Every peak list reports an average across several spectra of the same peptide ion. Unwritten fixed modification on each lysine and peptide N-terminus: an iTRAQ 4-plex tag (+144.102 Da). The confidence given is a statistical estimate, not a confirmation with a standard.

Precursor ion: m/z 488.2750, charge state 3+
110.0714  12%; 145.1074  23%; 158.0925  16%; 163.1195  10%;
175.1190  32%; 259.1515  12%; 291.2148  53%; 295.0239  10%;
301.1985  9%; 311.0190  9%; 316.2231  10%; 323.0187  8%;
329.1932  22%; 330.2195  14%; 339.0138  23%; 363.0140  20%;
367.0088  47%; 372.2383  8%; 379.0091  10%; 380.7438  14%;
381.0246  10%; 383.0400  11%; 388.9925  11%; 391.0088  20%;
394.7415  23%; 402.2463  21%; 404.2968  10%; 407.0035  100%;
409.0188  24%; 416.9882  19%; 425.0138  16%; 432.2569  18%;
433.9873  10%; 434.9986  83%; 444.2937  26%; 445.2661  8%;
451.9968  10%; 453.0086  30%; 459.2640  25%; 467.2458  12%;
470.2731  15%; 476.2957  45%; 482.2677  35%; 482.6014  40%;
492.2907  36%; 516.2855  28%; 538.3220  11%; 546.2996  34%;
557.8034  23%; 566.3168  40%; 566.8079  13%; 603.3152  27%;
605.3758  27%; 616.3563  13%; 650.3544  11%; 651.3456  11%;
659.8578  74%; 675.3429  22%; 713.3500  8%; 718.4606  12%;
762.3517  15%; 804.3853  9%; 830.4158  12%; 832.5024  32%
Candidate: LKEEENTVGR, near certain, 99%
Modifications: only the fixed ones | Elemental formula: C56[13C]6H107N17[15N]2O21 | Calculated monoisotopic mass: 1461.8031 Da | Share of listed intensity explained: 26% | Cleavages seen: 7 of 9 | Order taken from the database: K2-E3, V8-G9
Peak identities:
ion	m/z
y(1)+ +R	175.12
y(4)+ +TVG	432.26
y(5)+ +N	546.30
y(6)+ +E	675.34
y(7)+ +E	804.39
y(9)++ +KE	603.32
b(3)++ +LKE	330.22
b(4)++ +E	394.74
b(5)++ +E	459.26
b(6)++ +N	516.29
b(7)++ +T	566.81
y(1)-NH3+	158.09
b(7)-H2O++	557.80
p-H2O+++	482.27
p-NH3+++	482.60
whole tag	145.11

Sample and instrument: The sample was sourced from Plasmodium falciparum. Spectra were acquired by HCD fragmentation.